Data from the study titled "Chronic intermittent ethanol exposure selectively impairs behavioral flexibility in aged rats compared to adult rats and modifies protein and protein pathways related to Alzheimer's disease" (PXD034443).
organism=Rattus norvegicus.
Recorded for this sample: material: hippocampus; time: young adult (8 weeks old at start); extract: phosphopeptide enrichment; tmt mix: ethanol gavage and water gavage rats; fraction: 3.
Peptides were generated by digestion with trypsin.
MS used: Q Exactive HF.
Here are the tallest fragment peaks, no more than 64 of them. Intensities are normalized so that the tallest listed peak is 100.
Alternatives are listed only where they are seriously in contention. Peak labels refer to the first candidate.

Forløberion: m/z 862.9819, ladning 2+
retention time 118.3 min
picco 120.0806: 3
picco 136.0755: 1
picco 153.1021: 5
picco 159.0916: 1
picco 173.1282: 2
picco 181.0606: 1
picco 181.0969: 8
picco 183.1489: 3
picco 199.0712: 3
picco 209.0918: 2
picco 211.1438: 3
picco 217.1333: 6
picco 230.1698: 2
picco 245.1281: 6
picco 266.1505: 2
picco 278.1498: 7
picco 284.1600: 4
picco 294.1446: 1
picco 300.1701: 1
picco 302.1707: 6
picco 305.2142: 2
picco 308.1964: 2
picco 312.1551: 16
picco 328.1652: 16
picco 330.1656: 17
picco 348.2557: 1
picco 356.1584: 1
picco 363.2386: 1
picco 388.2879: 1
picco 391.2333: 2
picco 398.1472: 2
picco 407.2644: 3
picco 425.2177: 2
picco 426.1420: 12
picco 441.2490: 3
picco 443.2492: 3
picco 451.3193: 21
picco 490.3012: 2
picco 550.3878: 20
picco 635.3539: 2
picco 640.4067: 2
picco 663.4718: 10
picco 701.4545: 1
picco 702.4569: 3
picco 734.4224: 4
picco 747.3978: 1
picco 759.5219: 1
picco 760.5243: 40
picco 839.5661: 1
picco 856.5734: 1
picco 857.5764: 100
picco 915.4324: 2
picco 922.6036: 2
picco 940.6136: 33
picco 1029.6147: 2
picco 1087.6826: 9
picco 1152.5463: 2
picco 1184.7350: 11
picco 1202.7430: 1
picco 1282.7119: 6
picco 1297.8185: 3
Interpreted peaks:
- y1, 451.3193
- y2, 550.3878
- y3, 663.4718
- y4, 760.5243
- y5, 857.5764
- y8, 1282.7119
- b3, 330.1656
- b4, 443.2492
- y6-H3PO4, 940.6136
- y7-H3PO4, 1087.6826
- y8-H3PO4, 1184.7350
- y9-H3PO4, 1297.8185
- b2-H2O, 199.0712
- b3-H2O, 312.1551
- a3, 302.1707
- internal-LP-CO, 183.1489
- internal-LP, 211.1438
- internal-PF-CO, 217.1333
- internal-PF, 245.1281
- internal-PPI, 308.1964
- internal-PPIV, 407.2644
- internal-PFT(ph), 426.1420
- imm. F, 120.0806
- tag ion, 305.2142
Putative peptide: (ac)-SSILPFT(ph)PPIVK(tmtpro)
Confidence: 99%
Chemical formula: C73[13C]7H131N14[15N]2O23P
Calculated monoisotopic mass: 1723.9486 Da
Precursor mass error: +0.4 ppm
Matched intensity: 78%
Backbone bonds with an ion: 7 of 11
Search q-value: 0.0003
Observed mass: 1723.949 Da
Stretches of unproven order: S1-I3, P5-T7